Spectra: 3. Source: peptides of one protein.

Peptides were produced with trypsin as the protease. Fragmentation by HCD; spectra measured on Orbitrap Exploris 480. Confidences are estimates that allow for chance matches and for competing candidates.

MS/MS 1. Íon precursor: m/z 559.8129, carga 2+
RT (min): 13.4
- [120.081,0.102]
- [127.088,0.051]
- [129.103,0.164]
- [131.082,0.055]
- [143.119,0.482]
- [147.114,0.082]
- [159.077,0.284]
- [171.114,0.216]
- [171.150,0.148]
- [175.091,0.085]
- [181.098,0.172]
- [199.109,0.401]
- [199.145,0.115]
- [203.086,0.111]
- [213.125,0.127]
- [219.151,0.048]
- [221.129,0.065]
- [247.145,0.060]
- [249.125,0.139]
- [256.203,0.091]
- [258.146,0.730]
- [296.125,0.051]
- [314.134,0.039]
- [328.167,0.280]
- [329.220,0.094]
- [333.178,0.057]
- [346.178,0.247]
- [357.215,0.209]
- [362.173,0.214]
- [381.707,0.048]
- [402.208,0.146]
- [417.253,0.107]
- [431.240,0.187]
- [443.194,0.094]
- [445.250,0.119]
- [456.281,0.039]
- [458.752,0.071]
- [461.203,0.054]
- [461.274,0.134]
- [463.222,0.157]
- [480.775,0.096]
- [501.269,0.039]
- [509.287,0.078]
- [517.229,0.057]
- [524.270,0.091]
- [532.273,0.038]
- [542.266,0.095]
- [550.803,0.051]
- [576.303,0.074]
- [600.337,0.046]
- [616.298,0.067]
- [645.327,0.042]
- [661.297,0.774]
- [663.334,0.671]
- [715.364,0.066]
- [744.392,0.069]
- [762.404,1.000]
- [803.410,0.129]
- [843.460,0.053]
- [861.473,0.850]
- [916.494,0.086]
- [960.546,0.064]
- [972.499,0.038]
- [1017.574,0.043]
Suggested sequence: TGVVVSDKADK
Confidence in the match: 99%
Alternatives: none
Fragment assignments: {"129.103": "y1-H2O", "131.082": "a2", "147.114": "y1", "159.077": "b2", "171.150": "VV-CO internal", "199.145": "VV internal", "258.146": "b3", "329.220": "a4", "333.178": "y3", "357.215": "b4", "381.707": "y7++", "431.240": "y8++", "456.281": "b5", "461.274": "y4", "480.775": "y9++", "509.287": "y10++", "550.803": "prec-H2O++", "576.303": "y5", "645.327": "y6-H2O", "663.334": "y6", "744.392": "y7-H2O", "762.404": "y7", "843.460": "y8-H2O", "861.473": "y8", "960.546": "y9", "972.499": "b10"}

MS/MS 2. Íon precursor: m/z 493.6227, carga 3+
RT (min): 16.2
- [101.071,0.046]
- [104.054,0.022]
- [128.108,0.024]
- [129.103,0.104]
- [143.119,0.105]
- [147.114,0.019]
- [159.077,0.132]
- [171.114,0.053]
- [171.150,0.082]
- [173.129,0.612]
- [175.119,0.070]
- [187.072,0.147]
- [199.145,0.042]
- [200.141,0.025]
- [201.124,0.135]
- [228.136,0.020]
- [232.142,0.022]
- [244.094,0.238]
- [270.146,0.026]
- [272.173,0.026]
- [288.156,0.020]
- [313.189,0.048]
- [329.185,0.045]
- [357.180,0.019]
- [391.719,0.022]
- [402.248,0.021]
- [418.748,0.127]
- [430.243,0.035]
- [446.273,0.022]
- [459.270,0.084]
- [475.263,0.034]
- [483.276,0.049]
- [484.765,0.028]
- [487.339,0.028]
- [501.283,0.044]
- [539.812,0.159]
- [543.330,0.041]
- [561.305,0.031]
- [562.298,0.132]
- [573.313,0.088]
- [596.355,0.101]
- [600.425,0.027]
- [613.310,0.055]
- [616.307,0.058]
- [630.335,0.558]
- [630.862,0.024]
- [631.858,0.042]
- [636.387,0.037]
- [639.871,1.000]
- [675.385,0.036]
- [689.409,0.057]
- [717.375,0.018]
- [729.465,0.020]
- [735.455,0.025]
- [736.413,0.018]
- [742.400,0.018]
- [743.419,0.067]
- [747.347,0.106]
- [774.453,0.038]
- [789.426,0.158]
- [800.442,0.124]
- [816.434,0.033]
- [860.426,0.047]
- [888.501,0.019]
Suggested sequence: TVSIIEHRPLSAR
Confidence in the match: 99%
Alternatives: none
Fragment assignments: {"159.077": "SA internal", "173.129": "a2", "175.119": "y1", "201.124": "b2", "270.146": "b3-H2O", "288.156": "b3", "418.748": "y7++", "446.273": "y4", "483.276": "y8++", "539.812": "y9++", "543.330": "y5", "596.355": "y10++", "630.862": "y11-H2O++", "639.871": "y11++", "689.409": "y12++"}

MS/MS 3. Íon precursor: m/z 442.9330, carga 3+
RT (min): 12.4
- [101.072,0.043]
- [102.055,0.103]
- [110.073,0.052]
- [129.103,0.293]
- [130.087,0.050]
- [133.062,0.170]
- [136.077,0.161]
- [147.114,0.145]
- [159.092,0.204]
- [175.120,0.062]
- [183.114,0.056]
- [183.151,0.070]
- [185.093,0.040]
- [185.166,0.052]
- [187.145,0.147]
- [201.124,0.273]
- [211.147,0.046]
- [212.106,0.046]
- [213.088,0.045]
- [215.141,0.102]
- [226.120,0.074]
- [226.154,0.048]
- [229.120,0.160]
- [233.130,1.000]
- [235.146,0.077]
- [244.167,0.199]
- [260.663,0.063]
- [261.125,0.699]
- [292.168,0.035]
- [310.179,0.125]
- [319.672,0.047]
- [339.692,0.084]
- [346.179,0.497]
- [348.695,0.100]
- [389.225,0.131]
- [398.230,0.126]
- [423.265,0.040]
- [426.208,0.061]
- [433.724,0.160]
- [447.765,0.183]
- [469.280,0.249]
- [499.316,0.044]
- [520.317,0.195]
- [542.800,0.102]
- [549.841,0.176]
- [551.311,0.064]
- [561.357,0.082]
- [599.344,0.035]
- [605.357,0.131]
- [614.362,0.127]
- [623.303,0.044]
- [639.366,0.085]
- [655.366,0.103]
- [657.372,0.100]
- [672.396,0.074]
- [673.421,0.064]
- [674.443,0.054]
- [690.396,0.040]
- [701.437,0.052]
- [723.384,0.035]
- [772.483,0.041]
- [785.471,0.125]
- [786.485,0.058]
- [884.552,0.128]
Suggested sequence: VETLVKHPLYK
Confidence in the match: 99%
Alternatives: none
Fragment assignments: {"102.055": "imm(E)", "110.073": "imm(H)", "129.103": "y1-H2O", "130.087": "y1-NH3", "136.077": "imm(Y)", "147.114": "y1", "201.124": "a2", "229.120": "b2", "260.663": "y4++", "292.168": "y2-H2O", "310.179": "y2", "423.265": "y3", "499.316": "y8++", "520.317": "y4", "549.841": "y9++", "605.357": "y10-H2O++", "614.362": "y10++", "657.372": "y5", "785.471": "y6", "884.552": "y7"}

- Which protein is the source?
  Small ribosomal subunit protein uS17 (rpsQ, A0A4P6HP26, Solidesulfovibrio carbinolicus).

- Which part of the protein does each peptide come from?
  TGVVVSDKADK (12-22), VETLVKHPLYK (28-38), TVSIIEHRPLSAR (61-73).

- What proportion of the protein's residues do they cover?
  Residues covered: 35; residues in the protein: 86; coverage: 41%.